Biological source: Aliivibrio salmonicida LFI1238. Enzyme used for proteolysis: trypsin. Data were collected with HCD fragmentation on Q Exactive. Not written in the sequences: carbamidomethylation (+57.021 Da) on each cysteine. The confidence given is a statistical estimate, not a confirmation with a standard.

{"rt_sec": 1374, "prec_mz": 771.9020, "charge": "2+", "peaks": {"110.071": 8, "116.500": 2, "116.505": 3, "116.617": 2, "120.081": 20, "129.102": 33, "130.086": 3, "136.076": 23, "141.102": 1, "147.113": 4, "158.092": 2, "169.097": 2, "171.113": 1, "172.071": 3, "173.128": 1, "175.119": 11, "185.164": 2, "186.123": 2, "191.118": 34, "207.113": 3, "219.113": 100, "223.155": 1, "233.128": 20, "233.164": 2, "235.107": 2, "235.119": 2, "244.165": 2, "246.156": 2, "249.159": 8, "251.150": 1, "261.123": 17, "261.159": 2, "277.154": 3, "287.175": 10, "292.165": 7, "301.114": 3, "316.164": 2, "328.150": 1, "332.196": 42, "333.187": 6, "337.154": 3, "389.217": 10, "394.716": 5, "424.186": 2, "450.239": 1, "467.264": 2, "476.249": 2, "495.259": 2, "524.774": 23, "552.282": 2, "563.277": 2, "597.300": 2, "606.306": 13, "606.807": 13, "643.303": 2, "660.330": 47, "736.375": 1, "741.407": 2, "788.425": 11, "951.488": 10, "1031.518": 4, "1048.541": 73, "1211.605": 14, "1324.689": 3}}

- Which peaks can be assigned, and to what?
  175.12 [y1 +R] | 246.16 [y2 +A] | 333.19 [y3 +S] | 563.28 [y5 +TE] | 660.33 [y6 +P] | 788.43 [y7 +K] | 394.72 [y7^2] | 951.49 [y8 +Y] | 476.25 [y8^2] | 1048.54 [y9 +P] | 524.77 [y9^2] | 1211.61 [y10 +Y] | 606.31 [y10^2] | 1324.69 [y11 +I] | 736.38 [y12^2 +F] | 219.11 [b2 +AF] | 332.20 [b3 +I] | 495.26 [b4 +Y] | 158.09 [y1-17] | 316.16 [y3-17] | 643.30 [y6-17] | 1031.52 [y9-17] | 597.30 [b10-17^2] | 191.12 [a2] | 467.26 [a4] | 233.13 [int(YP-28)] | 233.16 [int(FI-28)] | 249.16 [int(IY-28)] | 261.12 [int(YP)] | 261.16 [int(FI)] | 277.15 [int(IY)] | 292.17 [int(YK)] | 328.15 [int(PTE)] | 389.22 [int(PYK)] | 424.19 [int(YPY)] | 552.28 [int(YPYK)] | 120.08 [Imm-F] | 136.08 [Imm-Y] | 606.81 [y10^2 M+1]

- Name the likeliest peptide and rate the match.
  AFIYPYKPTESAR - near certain